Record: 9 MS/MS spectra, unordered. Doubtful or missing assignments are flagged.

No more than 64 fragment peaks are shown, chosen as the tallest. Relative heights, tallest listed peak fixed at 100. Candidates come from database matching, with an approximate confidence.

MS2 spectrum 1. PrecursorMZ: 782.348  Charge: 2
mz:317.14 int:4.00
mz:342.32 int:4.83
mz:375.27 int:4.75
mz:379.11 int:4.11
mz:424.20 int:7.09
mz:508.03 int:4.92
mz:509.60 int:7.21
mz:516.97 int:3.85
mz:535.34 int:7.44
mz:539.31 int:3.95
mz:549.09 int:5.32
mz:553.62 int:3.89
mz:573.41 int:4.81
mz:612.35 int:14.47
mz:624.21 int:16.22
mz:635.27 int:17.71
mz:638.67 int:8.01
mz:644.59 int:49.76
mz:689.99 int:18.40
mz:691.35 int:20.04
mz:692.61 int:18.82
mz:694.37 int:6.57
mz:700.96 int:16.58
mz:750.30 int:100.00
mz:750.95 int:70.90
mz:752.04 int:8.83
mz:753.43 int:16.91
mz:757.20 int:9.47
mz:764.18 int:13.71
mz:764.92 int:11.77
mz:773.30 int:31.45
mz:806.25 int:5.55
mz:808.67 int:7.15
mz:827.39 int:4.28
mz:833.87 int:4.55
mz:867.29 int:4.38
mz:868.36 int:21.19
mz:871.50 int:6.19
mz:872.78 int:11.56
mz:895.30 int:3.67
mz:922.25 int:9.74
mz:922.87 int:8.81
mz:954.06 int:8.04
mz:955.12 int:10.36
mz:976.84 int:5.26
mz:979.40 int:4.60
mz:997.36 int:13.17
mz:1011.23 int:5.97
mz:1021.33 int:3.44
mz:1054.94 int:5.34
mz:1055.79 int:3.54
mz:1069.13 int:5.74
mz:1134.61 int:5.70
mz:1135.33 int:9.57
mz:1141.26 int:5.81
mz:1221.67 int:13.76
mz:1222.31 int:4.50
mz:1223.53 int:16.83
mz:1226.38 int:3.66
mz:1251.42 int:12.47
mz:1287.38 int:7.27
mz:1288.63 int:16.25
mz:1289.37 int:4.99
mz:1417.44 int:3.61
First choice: YLM[Oxidation]E[Methyl]EDEDAYKK
Estimated confidence: 80%
Competing matches: YLM[Oxidation]EE[Methyl]DEDAYKK (10%)
Too few site-determining ions to place the modification firmly.
Observed mass: 1562.681 Da
Peaks accounted for under the best match: 624.21: y(5), 753.43: y(6), 868.36: y(7), 997.36: y(8), 1287.38: y(10), 644.59: y(10)++, 700.96: y(11)++, 424.20: b(3), 1289.37: b(10), 1417.44: b(11), 979.40: y(8)-H2O, 635.27: y(10)-H2O++, 549.09: b(4)-H2O, 922.25: b(7)-H2O, 539.31: a(4), 773.30: prec-H2O++

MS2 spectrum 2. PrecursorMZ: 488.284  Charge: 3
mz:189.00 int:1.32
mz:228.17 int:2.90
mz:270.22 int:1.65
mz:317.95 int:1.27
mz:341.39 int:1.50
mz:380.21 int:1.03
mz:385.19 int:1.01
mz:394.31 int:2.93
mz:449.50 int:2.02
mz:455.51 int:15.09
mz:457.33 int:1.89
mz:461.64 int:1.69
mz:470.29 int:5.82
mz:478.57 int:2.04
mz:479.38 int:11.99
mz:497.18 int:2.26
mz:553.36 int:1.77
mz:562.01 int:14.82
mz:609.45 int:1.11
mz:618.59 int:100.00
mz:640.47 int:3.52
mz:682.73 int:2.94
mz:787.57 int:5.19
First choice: VKLEAE[Methyl]IATYRR
Estimated confidence: 50%
Competing matches: VKLEAEIATYR[Methyl]R (30%); VKLEAEIATYRR[Methyl] (10%)
Too few site-determining ions to place the modification firmly.
Observed mass: 1461.830 Da
Peaks accounted for under the best match: 497.18: y(8)++, 562.01: y(9)++, 618.59: y(10)++, 682.73: y(11)++, 455.51: y(11)+++, 228.17: b(2), 470.29: b(4)

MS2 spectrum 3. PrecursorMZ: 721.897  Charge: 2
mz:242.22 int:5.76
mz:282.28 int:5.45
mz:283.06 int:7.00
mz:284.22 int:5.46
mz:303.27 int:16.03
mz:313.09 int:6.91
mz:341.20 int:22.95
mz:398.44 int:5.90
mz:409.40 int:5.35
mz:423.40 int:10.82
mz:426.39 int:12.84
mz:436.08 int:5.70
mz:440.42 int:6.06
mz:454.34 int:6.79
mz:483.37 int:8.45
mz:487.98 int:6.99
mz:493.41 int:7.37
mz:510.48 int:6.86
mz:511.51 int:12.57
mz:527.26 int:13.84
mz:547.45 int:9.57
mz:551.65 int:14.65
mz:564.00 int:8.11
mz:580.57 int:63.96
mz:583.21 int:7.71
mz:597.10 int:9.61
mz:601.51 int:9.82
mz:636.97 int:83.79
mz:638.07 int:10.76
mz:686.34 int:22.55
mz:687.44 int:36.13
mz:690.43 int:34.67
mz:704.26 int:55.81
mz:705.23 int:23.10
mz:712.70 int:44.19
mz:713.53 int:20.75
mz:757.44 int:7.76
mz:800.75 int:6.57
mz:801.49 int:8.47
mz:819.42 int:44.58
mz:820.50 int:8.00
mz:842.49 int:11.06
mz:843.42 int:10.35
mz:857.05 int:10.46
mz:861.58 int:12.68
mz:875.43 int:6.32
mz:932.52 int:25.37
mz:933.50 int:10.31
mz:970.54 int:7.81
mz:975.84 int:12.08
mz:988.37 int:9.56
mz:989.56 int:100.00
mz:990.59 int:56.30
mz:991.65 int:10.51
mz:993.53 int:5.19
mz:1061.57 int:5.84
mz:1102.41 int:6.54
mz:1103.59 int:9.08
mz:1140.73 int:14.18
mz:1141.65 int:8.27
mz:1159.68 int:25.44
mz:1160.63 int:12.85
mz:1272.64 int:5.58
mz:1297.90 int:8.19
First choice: AVIGIGIEE[Methyl]EDRK
Estimated confidence: 65%
Competing matches: AVIGIGIEEE[Methyl]DRK (15%); something unlisted (20%)
Too few site-determining ions to place the modification firmly.
Observed mass: 1441.779 Da
Peaks accounted for under the best match: 303.27: y(2), 547.45: y(4), 690.43: y(5), 819.42: y(6), 932.52: y(7), 989.56: y(8), 1159.68: y(10), 580.57: y(10)++, 1272.64: y(11), 636.97: y(11)++, 284.22: b(3), 341.20: b(4), 454.34: b(5), 511.51: b(6), 1140.73: b(11), 801.49: y(6)-H2O, 493.41: b(6)-H2O, 426.39: a(5), 483.37: a(6), 712.70: prec-H2O++, 820.50: y(6) iso1, 933.50: y(7) iso1, 990.59: y(8) iso1, 1160.63: y(10) iso1

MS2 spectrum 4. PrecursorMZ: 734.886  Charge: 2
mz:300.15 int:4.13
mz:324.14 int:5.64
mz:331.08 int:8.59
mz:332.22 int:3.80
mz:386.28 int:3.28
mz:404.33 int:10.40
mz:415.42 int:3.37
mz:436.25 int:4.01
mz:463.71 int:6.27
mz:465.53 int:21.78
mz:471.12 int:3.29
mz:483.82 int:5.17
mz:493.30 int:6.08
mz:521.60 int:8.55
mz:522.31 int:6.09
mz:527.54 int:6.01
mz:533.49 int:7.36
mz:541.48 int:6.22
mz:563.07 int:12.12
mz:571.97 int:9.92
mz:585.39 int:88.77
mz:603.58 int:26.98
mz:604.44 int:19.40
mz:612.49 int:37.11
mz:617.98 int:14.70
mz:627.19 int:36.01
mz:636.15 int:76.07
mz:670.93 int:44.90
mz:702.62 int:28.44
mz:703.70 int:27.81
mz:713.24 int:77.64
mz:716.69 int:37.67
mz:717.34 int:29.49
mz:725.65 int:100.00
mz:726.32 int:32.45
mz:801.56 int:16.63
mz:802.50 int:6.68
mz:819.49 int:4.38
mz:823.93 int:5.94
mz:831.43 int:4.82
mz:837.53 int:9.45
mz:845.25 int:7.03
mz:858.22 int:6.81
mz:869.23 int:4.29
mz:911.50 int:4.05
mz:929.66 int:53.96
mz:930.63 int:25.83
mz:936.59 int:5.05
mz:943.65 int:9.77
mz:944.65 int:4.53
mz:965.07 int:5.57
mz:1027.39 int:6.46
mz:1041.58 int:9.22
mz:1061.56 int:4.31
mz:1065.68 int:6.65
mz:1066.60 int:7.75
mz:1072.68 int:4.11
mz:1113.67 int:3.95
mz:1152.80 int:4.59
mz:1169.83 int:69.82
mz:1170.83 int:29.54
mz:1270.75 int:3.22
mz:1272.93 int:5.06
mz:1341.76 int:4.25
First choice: TPTPE[Methyl]PAEVETRK
Estimated confidence: 90%
Observed mass: 1467.757 Da
Peaks accounted for: 404.33: y(3), 533.49: y(4), 929.66: y(8), 465.53: y(8)++, 1072.68: y(9), 1169.83: y(10), 585.39: y(10)++, 1270.75: y(11), 636.15: y(11)++, 300.15: b(3), 837.53: b(8), 936.59: b(9), 1065.68: b(10), 386.28: y(3)-H2O, 911.50: y(8)-H2O, 1152.80: y(10)-NH3, 627.19: y(11)-H2O++, 522.31: b(5)-H2O, 819.49: b(8)-H2O, 725.65: prec-H2O++, 930.63: y(8) iso1, 1170.83: y(10) iso1

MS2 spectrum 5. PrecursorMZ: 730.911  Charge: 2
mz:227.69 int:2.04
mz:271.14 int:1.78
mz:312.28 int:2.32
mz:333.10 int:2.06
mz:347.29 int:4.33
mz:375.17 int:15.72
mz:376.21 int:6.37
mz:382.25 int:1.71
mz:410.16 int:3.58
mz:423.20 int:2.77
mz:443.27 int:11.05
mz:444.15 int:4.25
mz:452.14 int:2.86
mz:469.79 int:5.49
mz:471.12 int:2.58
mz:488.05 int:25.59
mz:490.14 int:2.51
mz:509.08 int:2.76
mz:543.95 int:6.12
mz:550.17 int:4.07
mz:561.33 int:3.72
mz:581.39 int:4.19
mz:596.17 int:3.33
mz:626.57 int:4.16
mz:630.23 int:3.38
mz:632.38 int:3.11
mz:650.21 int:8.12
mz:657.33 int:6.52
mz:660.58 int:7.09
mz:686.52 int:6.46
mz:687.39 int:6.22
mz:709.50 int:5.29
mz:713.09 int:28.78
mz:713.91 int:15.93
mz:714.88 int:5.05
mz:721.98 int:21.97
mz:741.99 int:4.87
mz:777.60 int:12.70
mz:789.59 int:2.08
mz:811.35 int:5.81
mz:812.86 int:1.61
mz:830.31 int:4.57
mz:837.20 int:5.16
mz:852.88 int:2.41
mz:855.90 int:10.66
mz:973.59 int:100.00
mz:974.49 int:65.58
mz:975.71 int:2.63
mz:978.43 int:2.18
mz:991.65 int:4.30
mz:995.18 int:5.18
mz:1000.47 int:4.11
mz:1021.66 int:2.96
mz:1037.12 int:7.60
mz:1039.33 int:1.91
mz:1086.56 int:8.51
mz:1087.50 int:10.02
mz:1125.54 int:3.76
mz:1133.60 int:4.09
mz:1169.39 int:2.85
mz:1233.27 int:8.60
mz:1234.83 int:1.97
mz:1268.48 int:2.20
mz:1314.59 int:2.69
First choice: [Delta:H(2)C(2)]-SNFLPLLNIEFK
Estimated confidence: 65%
Competing matches: something unlisted (35%)
Observed mass: 1459.807 Da
Peaks accounted for: 423.20: y(3), 650.21: y(5), 973.59: y(8), 1086.56: y(9), 543.95: y(9)++, 375.17: b(3), 488.05: b(4), 811.35: b(7), 1314.59: b(11), 632.38: y(5)-H2O, 471.12: b(4)-NH3, 721.98: prec-H2O++, 974.49: y(8) iso1

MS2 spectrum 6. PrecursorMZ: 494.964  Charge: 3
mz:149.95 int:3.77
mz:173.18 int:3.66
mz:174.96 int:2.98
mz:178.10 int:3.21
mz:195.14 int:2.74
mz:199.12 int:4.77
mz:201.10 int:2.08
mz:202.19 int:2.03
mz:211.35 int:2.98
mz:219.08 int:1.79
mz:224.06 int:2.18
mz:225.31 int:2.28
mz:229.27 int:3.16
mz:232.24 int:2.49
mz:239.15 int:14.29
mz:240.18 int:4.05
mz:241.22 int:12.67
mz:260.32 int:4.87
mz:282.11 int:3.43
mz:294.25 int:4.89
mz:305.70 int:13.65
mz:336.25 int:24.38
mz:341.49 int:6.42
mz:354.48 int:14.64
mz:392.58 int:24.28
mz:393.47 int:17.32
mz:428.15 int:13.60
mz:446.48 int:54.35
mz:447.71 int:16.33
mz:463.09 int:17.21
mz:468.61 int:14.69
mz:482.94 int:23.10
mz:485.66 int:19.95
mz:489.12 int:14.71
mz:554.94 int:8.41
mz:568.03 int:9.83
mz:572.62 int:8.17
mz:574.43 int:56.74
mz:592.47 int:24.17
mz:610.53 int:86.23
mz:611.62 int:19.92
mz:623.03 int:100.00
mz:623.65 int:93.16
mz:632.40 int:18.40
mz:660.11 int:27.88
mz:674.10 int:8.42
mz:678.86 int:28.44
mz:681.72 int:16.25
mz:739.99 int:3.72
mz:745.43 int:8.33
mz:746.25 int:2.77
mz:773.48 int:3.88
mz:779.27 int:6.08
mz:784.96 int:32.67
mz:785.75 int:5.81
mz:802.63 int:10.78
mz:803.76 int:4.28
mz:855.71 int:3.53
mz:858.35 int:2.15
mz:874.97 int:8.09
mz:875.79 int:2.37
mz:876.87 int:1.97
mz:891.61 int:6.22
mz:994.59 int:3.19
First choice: HTPE[Methyl]LPLAPRPLK
Estimated confidence: 90%
Observed mass: 1481.870 Da
Peaks accounted for: 260.32: y(2), 610.53: y(5), 681.72: y(6), 341.49: y(6)++, 891.61: y(8), 446.48: y(8)++, 574.43: y(10)++, 623.03: y(11)++, 239.15: b(2), 336.25: b(3), 802.63: b(7), 554.94: b(10)-H2O++, 660.11: b(12)-H2O++, 211.35: a(2), 592.47: b(5) or y(5)-H2O, 489.12: prec-H2O+++, 611.62: y(5) iso1, 803.76: b(7) iso1

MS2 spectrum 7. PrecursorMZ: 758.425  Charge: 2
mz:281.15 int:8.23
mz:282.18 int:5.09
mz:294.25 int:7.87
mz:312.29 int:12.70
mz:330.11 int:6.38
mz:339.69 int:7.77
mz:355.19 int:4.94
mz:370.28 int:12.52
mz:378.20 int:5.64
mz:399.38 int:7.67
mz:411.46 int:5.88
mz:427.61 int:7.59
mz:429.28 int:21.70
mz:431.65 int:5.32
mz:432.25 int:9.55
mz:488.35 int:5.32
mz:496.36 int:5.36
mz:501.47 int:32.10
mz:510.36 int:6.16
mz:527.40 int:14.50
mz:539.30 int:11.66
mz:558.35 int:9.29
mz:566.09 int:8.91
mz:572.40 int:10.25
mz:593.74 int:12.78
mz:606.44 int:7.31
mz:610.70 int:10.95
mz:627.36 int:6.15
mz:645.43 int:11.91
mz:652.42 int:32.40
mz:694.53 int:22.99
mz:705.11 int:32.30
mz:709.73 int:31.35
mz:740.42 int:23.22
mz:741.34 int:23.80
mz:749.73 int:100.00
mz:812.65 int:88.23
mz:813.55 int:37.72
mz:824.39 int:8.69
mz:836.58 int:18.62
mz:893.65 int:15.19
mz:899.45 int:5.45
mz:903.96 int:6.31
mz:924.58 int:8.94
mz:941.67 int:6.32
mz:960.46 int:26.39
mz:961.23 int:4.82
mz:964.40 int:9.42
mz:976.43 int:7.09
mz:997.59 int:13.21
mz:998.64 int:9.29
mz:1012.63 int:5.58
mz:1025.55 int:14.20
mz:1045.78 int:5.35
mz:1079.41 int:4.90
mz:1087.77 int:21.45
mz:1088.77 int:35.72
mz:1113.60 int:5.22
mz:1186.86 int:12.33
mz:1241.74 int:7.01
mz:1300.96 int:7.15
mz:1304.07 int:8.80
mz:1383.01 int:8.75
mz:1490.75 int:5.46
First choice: [Acetyl]-SSLVFKPTLPEQK
Estimated confidence: 30%
Competing matches: something unlisted (70%)
Observed mass: 1514.835 Da
Peaks accounted for: 501.47: y(4), 812.65: y(7), 1087.77: y(9), 1186.86: y(10), 429.28: b(4), 1241.74: b(11), 312.29: b(3)-H2O, 411.46: b(4)-H2O, 558.35: b(5)-H2O, 997.59: b(9)-H2O, 749.73: prec-H2O++, 813.55: y(7) iso1, 998.64: b(9)-H2O iso1

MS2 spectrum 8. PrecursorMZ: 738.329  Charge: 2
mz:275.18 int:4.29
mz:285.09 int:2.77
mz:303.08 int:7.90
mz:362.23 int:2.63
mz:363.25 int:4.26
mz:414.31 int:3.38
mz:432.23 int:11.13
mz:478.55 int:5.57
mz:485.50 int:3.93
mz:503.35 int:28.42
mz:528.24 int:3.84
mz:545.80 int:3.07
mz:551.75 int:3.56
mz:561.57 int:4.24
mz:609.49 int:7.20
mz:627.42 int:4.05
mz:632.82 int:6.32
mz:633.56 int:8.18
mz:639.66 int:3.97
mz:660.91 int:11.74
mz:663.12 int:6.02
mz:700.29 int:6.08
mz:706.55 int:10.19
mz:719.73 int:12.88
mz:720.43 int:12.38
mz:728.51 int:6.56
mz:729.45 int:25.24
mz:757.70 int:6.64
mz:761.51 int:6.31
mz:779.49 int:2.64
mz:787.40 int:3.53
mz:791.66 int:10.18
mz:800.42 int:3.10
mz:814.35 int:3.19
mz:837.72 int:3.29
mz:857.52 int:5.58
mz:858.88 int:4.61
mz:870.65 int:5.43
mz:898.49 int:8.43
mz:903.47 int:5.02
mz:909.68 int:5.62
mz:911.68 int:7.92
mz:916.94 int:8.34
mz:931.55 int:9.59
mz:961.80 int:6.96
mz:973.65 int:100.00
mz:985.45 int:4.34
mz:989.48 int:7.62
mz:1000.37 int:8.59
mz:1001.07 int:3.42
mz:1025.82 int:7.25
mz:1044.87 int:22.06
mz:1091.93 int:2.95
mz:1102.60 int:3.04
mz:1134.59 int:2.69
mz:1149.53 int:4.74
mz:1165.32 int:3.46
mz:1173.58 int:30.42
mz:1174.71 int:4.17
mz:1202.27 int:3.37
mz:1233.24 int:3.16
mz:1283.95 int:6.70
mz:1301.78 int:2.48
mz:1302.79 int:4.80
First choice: [Delta:H(2)C(2)]-FEEAPDYM[Oxidation]YLR
Estimated confidence: 80%
Competing matches: something unlisted (20%)
Observed mass: 1474.643 Da
Peaks accounted for: 761.51: y(5), 973.65: y(7), 1044.87: y(8), 1173.58: y(9), 1302.79: y(10), 432.23: b(3), 503.35: b(4), 1301.78: b(10), 414.31: b(3)-H2O, 275.18: a(2), 729.45: prec-H2O++, 1174.71: y(9) iso1

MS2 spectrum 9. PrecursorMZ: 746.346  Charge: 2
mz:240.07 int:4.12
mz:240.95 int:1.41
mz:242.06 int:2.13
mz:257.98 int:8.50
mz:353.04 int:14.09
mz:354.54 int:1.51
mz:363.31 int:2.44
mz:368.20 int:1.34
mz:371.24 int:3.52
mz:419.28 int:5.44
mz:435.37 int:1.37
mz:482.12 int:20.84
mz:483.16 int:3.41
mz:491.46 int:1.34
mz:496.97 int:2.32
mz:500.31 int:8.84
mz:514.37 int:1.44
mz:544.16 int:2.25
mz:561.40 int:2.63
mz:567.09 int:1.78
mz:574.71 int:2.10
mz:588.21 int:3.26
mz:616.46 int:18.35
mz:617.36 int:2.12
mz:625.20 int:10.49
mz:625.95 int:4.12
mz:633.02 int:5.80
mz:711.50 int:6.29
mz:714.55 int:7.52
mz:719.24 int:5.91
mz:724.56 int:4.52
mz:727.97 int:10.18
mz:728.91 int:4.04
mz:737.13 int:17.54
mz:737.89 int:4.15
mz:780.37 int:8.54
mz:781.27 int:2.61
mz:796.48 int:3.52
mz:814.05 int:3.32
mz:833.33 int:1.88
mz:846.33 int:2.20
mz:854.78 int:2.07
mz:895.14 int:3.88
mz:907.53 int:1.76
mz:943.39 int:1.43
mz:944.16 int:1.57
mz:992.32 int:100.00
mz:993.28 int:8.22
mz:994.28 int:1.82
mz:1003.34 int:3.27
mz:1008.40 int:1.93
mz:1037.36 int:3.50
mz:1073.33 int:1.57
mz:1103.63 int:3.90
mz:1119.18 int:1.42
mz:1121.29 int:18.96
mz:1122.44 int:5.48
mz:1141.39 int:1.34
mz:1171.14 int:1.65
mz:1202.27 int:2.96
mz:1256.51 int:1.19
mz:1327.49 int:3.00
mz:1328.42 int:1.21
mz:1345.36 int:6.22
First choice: EIQEPDPTYEE[Methyl]K
Estimated confidence: 55%
Competing matches: EIQEPDPTYE[Methyl]EK (35%)
Too few site-determining ions to place the modification firmly.
Observed mass: 1490.677 Da
Peaks accounted for under the best match: 419.28: y(3), 780.37: y(6), 895.14: y(7), 992.32: y(8), 1121.29: y(9), 561.40: y(9)++, 625.20: y(10)++, 371.24: b(3), 500.31: b(4), 1202.27: b(10), 616.46: y(10)-H2O++, 353.04: b(3)-H2O, 482.12: b(4)-H2O, 1327.49: b(11)-H2O, 737.13: prec-H2O++, 993.28: y(8) iso1, 1122.44: y(9) iso1

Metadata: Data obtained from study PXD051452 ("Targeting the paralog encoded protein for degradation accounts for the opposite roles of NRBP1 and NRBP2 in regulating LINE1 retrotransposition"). Species sampled: Homo sapiens. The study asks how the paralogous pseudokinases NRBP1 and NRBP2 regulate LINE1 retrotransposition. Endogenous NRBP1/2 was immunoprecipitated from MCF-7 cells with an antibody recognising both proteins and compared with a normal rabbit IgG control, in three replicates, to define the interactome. Protein cleavage by trypsin. Fragment m/z values are accurate only to about 0.5.